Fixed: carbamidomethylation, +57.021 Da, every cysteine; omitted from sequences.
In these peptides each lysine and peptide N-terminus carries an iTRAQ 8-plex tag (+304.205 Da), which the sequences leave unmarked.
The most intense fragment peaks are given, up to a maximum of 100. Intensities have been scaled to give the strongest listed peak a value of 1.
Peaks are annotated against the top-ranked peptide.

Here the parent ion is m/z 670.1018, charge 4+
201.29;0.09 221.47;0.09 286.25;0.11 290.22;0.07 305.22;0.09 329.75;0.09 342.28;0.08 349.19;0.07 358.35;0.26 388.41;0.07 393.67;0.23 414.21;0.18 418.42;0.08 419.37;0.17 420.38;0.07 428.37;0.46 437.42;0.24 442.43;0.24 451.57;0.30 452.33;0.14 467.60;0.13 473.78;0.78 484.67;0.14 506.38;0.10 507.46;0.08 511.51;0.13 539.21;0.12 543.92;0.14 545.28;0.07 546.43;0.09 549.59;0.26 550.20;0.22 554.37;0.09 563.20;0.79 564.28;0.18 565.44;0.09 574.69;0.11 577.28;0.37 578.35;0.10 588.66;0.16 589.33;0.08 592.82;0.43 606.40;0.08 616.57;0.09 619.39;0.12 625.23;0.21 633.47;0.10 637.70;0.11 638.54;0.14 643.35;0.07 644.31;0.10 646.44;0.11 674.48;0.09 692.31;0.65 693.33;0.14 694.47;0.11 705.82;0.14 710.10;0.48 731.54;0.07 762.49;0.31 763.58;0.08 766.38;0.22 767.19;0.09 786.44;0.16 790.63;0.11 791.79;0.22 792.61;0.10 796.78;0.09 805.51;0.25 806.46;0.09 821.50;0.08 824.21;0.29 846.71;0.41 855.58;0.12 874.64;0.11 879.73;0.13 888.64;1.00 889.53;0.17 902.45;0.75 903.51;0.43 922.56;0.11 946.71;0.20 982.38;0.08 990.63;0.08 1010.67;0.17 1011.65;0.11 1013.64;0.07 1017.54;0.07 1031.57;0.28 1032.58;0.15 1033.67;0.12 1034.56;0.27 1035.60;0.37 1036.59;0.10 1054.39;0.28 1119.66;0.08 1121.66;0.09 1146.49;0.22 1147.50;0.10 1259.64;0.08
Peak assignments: b2++ 286.25, y2 290.22, b3++ 329.75, b4++ 358.35, a1 414.21, y3 419.37, b6++ 437.42, b1 442.43, y4 506.38, y5-H2O 545.28, y5 563.20, y5 13C 564.28, b11+++ 592.82, y6 692.31, y6 13C 693.33, b8++ 710.10, b9++ 766.38, b5 786.44, y7 805.51, y7 13C 806.46, b10++ 824.21, y12++ 846.71, b11++ 888.64, y8 902.45, y8 13C 903.51, y14++ 946.71, y15++ 982.38, y16++ 1010.67, y9 1031.57, y9 13C 1032.58, y17++ 1054.39, y10 1146.49, y10 13C 1147.50, y11 1259.64
Top candidate: HESGASIKIDEPLEGSEDR (99%)
Modifications: only the fixed ones
Formula: C99[13C]14H185N31[15N]2O41
Calculated monoisotopic mass: 2676.3816 Da
Precursor mass error: -1.3 ppm
Explained intensity: 50%
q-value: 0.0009

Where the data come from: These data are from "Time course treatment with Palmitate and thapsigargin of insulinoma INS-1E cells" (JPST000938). The sample originates from Rattus rattus. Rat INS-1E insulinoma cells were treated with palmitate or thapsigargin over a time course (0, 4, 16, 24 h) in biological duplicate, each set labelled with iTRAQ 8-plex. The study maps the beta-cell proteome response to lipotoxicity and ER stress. Sample conditions: material: INS-1E insulinoma cells; strain: INS-1E. Digestion enzyme: trypsin. Instrument = LTQ Orbitrap Velos; fragmentation = CID. Fragment tolerance: 0.5 m/z.